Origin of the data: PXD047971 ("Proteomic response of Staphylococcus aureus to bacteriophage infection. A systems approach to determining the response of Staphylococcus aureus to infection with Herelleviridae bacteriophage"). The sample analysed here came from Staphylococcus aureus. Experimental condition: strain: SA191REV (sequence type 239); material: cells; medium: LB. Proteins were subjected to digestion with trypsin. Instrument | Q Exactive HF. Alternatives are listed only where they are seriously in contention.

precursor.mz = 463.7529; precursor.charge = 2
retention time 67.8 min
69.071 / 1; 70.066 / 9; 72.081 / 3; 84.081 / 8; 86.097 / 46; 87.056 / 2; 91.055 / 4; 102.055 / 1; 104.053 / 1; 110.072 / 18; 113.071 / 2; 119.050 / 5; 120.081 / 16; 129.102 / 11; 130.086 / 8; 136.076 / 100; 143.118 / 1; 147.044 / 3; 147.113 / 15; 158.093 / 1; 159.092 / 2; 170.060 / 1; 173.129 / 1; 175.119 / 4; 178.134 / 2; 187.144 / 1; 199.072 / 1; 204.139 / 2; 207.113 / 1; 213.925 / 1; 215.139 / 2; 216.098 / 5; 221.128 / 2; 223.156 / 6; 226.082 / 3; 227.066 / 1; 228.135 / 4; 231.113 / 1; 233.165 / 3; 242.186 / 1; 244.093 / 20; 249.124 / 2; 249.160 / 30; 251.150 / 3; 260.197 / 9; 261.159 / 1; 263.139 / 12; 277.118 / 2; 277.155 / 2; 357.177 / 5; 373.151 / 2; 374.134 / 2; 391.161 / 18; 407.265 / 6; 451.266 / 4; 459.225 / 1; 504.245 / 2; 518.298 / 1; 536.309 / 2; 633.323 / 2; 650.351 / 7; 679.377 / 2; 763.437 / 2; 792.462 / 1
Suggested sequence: YINEFLK
ID confidence: more likely than not, 75%
Not ruled out: YLNEFLK (less likely, 20%)
Observed mass: 925.491 Da
Labelled peaks for the leading candidate: 147.113 (y1+), 260.197 (y2+), 407.265 (y3+), 536.309 (y4+), 650.351 (y5+), 763.437 (y6+), 277.155 (b2+), 129.102 (y1-H2O+), 130.086 (y1-NH3+), 242.186 (y2-H2O+), 518.298 (y4-H2O+), 633.323 (y5-NH3+), 249.160 (a2+), 216.098 (int NE-CO), 226.082 (int NE-H2O), 228.135 (int IN), 233.165 (int FL-CO), 244.093 (int NE), 249.124 (int EF-CO), 261.159 (int FL), 277.118 (int EF), 357.177 (int INE), 373.151 (int NEF-H2O), 391.161 (int NEF), 504.245 (int INEF), 84.081 (imm K-NH3), 86.097 (imm L/I), 87.056 (imm N), 102.055 (imm E), 120.081 (imm F), 136.076 (imm Y)